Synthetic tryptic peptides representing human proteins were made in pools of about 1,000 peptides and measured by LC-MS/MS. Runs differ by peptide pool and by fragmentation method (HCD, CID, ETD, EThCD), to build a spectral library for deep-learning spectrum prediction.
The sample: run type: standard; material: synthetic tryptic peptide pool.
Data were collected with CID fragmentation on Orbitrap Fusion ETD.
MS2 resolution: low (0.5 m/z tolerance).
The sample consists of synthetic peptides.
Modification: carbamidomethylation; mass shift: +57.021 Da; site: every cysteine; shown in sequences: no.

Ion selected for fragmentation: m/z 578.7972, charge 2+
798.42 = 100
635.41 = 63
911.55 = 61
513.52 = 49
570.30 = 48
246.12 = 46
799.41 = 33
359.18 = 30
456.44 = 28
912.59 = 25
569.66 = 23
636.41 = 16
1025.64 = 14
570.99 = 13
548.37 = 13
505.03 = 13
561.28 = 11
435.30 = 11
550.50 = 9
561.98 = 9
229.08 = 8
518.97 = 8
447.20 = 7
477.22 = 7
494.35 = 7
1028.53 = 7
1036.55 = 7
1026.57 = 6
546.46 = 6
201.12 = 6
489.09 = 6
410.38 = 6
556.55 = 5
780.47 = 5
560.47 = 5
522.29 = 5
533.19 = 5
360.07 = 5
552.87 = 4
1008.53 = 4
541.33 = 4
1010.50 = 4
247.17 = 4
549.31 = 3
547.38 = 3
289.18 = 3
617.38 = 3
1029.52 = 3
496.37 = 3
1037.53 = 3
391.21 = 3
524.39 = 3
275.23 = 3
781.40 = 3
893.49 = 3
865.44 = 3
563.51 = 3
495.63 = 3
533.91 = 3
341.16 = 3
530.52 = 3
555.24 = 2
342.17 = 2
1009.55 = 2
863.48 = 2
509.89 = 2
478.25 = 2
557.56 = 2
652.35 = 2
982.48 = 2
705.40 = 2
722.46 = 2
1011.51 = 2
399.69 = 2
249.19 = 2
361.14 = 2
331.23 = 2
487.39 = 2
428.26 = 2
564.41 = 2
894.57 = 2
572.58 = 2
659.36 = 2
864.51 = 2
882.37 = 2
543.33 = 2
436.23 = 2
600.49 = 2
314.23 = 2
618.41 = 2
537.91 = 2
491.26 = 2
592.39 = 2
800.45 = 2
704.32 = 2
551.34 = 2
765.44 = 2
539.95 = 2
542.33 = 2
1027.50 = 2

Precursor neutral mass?
1155.580 Da, where the mass equals 2 times (m/z − 1.00728).

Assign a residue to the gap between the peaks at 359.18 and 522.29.
The peaks are 163.11 apart, matching tyrosine (Y) with residue mass 163.06.

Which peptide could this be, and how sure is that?
MNLYSLCKK
Conf.: very high

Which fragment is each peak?
229.08 = b2-NH3 | 246.12 = b2 | 275.23 = y2 | 341.16 = b3-H2O | 359.18 = b3 | 360.07 = b3 13C | 435.30 = y3 | 436.23 = y3 13C | 456.44 = y7 2+ | 513.52 = y8 2+ | 522.29 = b4 | 548.37 = y4 | 549.31 = y4 13C | 569.66 = prec-H2O 2+ | 617.38 = y5-H2O | 635.41 = y5 | 636.41 = y5 13C | 705.40 = b6-NH3 | 722.46 = b6 | 780.47 = y6-H2O | 798.42 = y6 | 799.41 = y6 13C | 865.44 = b7-NH3 | 893.49 = y7-H2O | 911.55 = y7 | 912.59 = y7 13C | 982.48 = a8 | 1008.53 = y8-NH3 | 1009.55 = y8-NH3 13C | 1010.50 = b8 | 1011.51 = b8 13C | 1025.64 = y8 | 1026.57 = y8 13C

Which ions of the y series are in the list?
y2, y3, y4, y5, y6, y7 and y8.